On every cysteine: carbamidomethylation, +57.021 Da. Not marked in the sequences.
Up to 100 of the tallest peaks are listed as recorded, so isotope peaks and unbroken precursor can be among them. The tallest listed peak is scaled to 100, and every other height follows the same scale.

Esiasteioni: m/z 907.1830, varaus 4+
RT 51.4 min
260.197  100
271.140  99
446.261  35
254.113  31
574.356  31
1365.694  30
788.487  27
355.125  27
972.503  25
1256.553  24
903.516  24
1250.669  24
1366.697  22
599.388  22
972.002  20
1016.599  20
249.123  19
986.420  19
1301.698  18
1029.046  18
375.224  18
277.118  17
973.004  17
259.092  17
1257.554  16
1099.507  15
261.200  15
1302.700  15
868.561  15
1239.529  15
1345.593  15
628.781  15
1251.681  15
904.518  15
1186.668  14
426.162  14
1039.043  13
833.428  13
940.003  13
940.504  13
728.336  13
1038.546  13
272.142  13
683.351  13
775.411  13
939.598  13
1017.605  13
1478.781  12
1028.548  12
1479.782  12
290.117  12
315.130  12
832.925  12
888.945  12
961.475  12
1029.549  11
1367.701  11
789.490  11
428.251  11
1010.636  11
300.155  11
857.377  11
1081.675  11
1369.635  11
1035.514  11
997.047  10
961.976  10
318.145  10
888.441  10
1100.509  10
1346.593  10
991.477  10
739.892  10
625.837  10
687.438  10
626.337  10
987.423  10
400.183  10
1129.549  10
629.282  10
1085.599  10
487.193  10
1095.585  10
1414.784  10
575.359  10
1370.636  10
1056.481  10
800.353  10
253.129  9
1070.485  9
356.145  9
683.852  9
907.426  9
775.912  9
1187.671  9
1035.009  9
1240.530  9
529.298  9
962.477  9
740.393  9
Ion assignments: y_2 at 260.197; y_3 at 375.224; y_4 at 446.261; y_5 at 574.356; y_6 at 687.438; y_7 at 788.487; y_8 at 903.516; y_9 at 1016.599; y_11 at 1250.669; y_11^2 at 625.837; y_12 at 1365.694; y_12^2 at 683.351; y_13 at 1478.781; y_13^2 at 739.892; y_14^2 at 775.411; y_15^2 at 832.925; y_17^2 at 961.475; y_18^2 at 1035.009; b_3 at 271.140; b_4 at 400.183; b_9 at 1070.485; b_11 at 1256.553; b_11^2 at 628.781; b_12 at 1369.635; y_4-H2O at 428.251; y_11-CH4SO at 1186.668; y_12-CH4SO at 1301.698; y_13-CH4SO at 1414.784; y_16-NH3^2 at 888.441; b_3-H2O at 253.129; b_3-NH3 at 254.113; b_11-NH3 at 1239.529; internal-TF at 249.123; internal-EE at 259.092; internal-FE at 277.118; internal-GEL at 300.155; internal-QDA at 315.130; internal-HYGE at 487.193; y_2+i at 261.200; b_3+i at 272.142; y_5+i at 575.359; y_11^2+i at 626.337; b_11^2+i at 629.282; y_12^2+i at 683.852; y_13^2+i at 740.393; y_14^2+i at 775.912; y_7+i at 789.490; y_15^2+i at 833.428; y_16-NH3^2+i at 888.945; y_8+i at 904.518; y_17^2+i at 961.976; y_17^2+2i at 962.477; y_9+i at 1017.605; y_18^2+i at 1035.514; y_11-CH4SO+i at 1187.671; b_11-NH3+i at 1240.530; y_11+i at 1251.681; b_11+i at 1257.554; y_12-CH4SO+i at 1302.700; y_12+i at 1366.697; y_12+2i at 1367.701; b_12+i at 1370.636; y_13+i at 1479.782
Proposed sequence: NGVEEIQHYGELSTFEQDALDSM[+15.9949]LDTLKADIK, probability 99%
Modified residues: oxidation on M23
Calculated monoisotopic mass: 3624.7141 Da
Precursor error: -3.1 ppm
Intensity explained: 69%
Cleavages seen: 20 of 31
From protein: Malate dehydrogenase (mdh, B6EL39)
Organism: Aliivibrio salmonicida
Measured neutral mass: 3624.703 Da
Order taken from the database: N1-V3, E5-Y9, G10-E11, S13-T14, E16-Q17, S22-M23, I31-K32

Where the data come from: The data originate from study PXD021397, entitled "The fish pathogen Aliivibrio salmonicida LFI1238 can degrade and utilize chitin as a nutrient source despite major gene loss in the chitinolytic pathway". Taxonomy: Aliivibrio salmonicida LFI1238. The sample: strain: LFI1238; medium: minimal medium with 1% beta-chitin as sole carbon source; time: mid-exponential phase. The enzyme used for digestion was trypsin. Fragmentation was carried out by HCD, with Q Exactive as the instrument.